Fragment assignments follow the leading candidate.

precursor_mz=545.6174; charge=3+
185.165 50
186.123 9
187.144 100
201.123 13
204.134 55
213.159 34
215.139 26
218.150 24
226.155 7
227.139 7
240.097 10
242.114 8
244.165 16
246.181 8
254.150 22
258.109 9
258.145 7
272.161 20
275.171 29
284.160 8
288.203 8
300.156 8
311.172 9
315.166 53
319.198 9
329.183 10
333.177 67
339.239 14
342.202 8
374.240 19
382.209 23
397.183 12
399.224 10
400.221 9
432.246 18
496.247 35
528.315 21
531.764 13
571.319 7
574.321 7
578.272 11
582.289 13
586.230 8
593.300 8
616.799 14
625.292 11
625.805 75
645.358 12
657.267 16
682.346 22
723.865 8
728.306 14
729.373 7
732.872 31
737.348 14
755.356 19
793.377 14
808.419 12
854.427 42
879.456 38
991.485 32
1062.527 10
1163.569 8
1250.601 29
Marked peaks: no ion series assigned
Best hit: unknown
Precursor neutral mass: 1633.830 Da

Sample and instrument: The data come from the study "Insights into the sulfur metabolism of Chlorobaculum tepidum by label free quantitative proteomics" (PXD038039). The sample is from Chlorobaculum tepidum TLS. Sample conditions: material: whole cell lysate; time: 40 hours post incubation. Digestion of the proteins employed trypsin. Fragmentation by HCD.